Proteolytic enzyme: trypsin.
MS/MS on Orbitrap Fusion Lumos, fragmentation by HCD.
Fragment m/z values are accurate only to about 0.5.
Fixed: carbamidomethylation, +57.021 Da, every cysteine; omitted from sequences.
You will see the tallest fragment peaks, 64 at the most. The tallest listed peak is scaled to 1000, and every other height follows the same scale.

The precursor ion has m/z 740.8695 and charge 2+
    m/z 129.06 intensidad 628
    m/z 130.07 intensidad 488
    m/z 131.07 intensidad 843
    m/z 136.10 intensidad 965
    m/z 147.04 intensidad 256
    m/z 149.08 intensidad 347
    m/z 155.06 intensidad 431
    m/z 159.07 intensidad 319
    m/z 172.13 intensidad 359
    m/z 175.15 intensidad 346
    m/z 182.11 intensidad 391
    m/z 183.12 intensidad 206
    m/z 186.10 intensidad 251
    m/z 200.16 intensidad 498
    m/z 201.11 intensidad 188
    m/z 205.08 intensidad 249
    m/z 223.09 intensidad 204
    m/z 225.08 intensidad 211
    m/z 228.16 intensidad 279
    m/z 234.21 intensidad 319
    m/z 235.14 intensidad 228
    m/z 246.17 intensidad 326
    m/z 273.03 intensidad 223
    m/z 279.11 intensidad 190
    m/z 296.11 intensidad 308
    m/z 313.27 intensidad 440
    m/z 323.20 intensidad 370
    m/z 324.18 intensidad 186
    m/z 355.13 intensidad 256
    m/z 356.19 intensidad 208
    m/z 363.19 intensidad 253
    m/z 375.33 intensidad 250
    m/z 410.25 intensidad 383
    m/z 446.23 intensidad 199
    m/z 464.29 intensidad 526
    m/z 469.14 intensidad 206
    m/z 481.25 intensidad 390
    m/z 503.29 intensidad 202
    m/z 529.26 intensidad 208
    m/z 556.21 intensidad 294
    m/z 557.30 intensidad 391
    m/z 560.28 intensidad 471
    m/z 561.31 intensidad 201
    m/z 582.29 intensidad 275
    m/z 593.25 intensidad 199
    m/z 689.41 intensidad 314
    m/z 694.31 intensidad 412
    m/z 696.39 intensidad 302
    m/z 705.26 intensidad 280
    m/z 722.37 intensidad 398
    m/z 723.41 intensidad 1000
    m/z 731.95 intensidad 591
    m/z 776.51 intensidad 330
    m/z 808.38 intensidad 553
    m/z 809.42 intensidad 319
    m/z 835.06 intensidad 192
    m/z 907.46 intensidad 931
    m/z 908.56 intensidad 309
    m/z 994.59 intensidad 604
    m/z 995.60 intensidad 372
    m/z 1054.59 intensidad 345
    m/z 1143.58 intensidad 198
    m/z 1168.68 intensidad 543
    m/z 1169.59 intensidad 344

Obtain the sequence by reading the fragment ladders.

The precursor has m/z 740.8695 and charge 2+, which gives a neutral mass of 1479.724 Da.

With water plus a proton (19.018) as the starting point, the y ladder from the C-terminus reads:
y1 147.04: +128.02 = K/Q
y3 363.19: +216.15 = a mass that would fit D + T, or E + S
y4 464.29: +101.10 = T
y5 593.25: +128.96 = E
y6 694.31: +101.06 = T
y7 808.38: +114.07 = N
y8 907.46: +99.08 = V
y9 1054.59: +147.13 = F
y10 1168.68: +114.09 = N
MH+ - last y ion: 312.05 = perhaps R + R

Stepping through the b ions from the N-terminus, beginning from a proton (1.007):
b2 200.16: +199.15 = a mass that would fit A + K/Q
b3 313.27: +113.11 = L/I

Together the steps give [gap 199.15]LNFVNTET[gap 216.15](K/Q), with each open stretch written as its mass. L stands for leucine or isoleucine, which have the same mass.

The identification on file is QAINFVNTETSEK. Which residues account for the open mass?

- QA: calculated 199.096, observed 199.15
- SE: calculated 216.075, observed 216.15
Calculated mass 1479.721 Da; observed 1479.724 Da.

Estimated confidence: confident, 99%
Fragment ions:
ion	m/z
y8	907.46
y1-H2O	129.06
precursor-H2O++	731.95
y7	808.38
y10	1168.68
y4	464.29
b2	200.16
b3	313.27
y6	694.31
b2-H2O	182.11
b5-NH3	557.30
b4-NH3	410.25
a2	172.13
y9	1054.59
y10 13C	1169.59
y7 13C	809.42
y8 13C	908.56
b5-H2O	556.21
y1	147.04
y3	363.19
y4-H2O	446.23
y5	593.25